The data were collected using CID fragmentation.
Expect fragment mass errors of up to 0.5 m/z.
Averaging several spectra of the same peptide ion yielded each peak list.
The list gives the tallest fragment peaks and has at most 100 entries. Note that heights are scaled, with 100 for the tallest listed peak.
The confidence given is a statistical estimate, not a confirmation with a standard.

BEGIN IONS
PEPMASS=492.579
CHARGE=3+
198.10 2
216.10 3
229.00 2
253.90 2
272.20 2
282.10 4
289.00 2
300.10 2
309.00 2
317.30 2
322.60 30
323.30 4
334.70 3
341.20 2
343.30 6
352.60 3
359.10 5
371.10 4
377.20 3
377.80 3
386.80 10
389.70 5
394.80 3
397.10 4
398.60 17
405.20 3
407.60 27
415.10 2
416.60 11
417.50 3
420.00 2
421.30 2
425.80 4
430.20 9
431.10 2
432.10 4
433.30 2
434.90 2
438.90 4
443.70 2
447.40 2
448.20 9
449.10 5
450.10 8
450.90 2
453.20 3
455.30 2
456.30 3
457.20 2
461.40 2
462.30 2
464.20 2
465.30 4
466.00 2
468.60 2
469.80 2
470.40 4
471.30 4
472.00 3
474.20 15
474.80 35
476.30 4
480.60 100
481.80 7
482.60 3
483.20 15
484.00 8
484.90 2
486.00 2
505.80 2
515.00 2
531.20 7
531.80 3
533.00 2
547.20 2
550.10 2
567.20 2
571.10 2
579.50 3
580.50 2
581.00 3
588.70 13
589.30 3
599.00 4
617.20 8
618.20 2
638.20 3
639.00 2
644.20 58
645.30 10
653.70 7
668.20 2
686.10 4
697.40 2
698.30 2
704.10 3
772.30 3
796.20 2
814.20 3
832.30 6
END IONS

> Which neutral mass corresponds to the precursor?
First m/z − 1.00728, then × 3: 1474.715 Da.

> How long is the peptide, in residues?
Its length is 14 residues.

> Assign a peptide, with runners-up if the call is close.
EAVDTTSQPVATEK [confident, 99%]

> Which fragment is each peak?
{"y9^2": 480.60, "y6": 644.20, "y6^2": 322.60, "b8-18^2": 407.60, "y11^2": 588.70, "b8^2": 416.60, "y7^2": 386.80, "y6 M+1": 645.30, "y4": 448.20, "y8^2 or y4-18": 430.20, "b6": 617.20, "b8": 832.30, "y7": 772.30, "y3": 377.20, "y5": 547.20, "b6 M+1": 618.20}

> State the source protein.
Protein HemX (hemX, P09127), residues 16 to 29.